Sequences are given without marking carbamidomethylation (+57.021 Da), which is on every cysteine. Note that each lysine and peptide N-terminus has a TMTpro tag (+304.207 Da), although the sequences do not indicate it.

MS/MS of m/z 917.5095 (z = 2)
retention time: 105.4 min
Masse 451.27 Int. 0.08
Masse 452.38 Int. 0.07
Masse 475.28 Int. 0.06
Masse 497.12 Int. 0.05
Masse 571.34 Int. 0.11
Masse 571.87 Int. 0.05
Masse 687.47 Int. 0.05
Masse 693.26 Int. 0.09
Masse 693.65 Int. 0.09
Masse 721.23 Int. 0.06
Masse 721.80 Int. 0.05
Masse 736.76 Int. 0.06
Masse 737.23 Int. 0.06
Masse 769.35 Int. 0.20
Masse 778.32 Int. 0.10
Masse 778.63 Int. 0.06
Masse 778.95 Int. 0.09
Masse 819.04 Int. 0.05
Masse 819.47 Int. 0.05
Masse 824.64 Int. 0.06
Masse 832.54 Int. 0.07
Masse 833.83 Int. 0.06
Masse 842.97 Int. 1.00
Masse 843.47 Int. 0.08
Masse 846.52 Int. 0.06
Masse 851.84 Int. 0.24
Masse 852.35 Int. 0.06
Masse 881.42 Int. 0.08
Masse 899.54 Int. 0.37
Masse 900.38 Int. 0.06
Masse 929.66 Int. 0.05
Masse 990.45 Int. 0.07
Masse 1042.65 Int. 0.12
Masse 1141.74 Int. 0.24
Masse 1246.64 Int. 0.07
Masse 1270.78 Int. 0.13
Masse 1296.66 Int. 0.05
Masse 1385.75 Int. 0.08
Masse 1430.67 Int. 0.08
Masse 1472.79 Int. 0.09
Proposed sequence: VALVQNLVEDSTEL
Est. probability: 99%
Modifications: only the fixed ones
Intensity explained: 26%
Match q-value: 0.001
Species: Streptomyces formicae
Precursor neutral mass: 1833.004 Da
Cleavage: one end was not made by the enzyme
Stretches of unproven order: Q5-N6, T12-L14
Peak assignments: {"693.26": "y6+", "1246.64": "y11+", "1430.67": "y13+", "475.28": "b2+", "687.47": "b4+", "929.66": "b6+", "1042.65": "b7+", "1141.74": "b8+", "1270.78": "b9+", "1385.75": "b10+", "1472.79": "b11+", "571.34": "b3-NH3+"}

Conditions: organism=Streptomyces formicae. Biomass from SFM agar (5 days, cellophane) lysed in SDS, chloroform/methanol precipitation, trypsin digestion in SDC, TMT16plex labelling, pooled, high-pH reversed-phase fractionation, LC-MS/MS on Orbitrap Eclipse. Digestion: trypsin. Run on Orbitrap Eclipse, fragmented with CID. Fragment masses are of low resolution, good to about 0.5 m/z.